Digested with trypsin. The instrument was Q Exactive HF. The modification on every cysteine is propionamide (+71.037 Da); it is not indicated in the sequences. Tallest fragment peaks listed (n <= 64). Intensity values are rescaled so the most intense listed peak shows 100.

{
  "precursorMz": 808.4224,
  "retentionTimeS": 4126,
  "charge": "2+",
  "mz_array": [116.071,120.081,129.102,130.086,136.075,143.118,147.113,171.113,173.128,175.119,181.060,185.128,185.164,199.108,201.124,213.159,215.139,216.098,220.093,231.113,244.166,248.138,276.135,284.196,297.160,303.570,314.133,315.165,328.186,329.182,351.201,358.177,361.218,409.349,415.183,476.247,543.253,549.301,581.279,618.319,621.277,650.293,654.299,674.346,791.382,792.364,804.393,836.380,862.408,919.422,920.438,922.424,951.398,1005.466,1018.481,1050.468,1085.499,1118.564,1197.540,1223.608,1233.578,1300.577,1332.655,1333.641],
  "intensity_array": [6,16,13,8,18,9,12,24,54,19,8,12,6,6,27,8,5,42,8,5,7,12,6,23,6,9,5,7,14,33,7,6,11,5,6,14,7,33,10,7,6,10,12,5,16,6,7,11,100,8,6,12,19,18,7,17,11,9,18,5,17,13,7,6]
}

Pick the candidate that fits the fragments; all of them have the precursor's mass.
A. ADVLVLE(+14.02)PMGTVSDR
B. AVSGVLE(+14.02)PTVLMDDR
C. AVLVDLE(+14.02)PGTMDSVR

It's C: AVLVDLE(+14.02)PGTMDSVR.

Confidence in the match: fairly high, 90%
Ion assignments:
143.118 a2
171.113 b2
175.119 y1
284.196 b3
328.186 int LVD
361.218 y3
476.247 y4
862.408 y8
1005.466 y9
1118.564 y10
1233.578 y11
1332.655 y12